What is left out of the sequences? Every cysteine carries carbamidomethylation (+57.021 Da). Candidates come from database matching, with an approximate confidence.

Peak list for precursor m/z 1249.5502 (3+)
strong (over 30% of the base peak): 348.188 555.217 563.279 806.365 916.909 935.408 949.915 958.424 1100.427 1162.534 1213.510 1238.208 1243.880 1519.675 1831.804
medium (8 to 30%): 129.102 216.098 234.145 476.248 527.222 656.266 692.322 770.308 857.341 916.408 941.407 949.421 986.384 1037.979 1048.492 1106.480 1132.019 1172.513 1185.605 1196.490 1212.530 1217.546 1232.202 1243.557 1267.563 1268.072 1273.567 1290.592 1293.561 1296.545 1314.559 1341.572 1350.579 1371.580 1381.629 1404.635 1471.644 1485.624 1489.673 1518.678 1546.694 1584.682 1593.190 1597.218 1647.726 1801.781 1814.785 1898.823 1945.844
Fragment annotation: {"234.145": "y2+ +SK", "348.188": "y3+ +N", "476.248": "y4+ +Q", "563.279": "y5+ +S", "692.322": "y6+ +E", "806.365": "y7+ +N", "935.408": "y8+ +E", "1048.492": "y9+ +L", "1162.534": "y10+ +N", "1290.592": "y11+ +Q", "1404.635": "y12+ +N", "1518.678": "y13+ +N", "1647.726": "y14+ +E", "1831.804": "y16+ +PS", "916.408": "y16++", "1945.844": "y17+ +N", "1267.563": "y23++", "216.098": "b2+ +NT", "555.217": "b5+ +SN[Deamidated]H", "656.266": "b6+ +T", "770.308": "b7+ +N", "857.341": "b8+ +S", "986.384": "b9+ +E", "1100.427": "b10+ +N", "1213.510": "b11+ +L", "1314.559": "b12+ +T", "1371.580": "b13+ +G", "1485.624": "b14+ +N", "958.424": "b18++", "129.102": "y1-H2O+", "1273.567": "y11-NH3+", "1814.785": "y16-NH3+", "1196.490": "b11-NH3+", "1296.545": "b12-H2O+", "1898.823": "b18-NH3+", "949.421": "b18-H2O++", "949.915": "b18-NH3++", "1106.480": "b21-NH3++", "1341.572": "b25-NH3++", "527.222": "a5+", "1243.557": "parent-H2O+++", "1243.880": "parent-NH3+++", "916.909": "y16++ isotope", "1268.072": "y23++ isotope", "1519.675": "y13+ isotope"}
Proposed peptide: NTSN[Deamidated]HTNSENLTGNSTKNPSENNQNLENESQNSK [75%]; or NTSNHTN[Deamidated]SENLTGNSTKNPSENNQNLENESQNSK [10%]; or N[Deamidated]TSNHTNSENLTGNSTKNPSENNQNLENESQNSK [10%]
Same sequence; the site is what is uncertain.
Measured neutral mass: 3745.629 Da

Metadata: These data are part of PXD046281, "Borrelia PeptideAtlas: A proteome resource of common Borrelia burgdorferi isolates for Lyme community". Material from Borreliella burgdorferi was analysed. Sample details: run type: fraction series; strain: B31-5A4; extract: total proteome, high pH reversed-phase fractionation; fraction: fraction 6.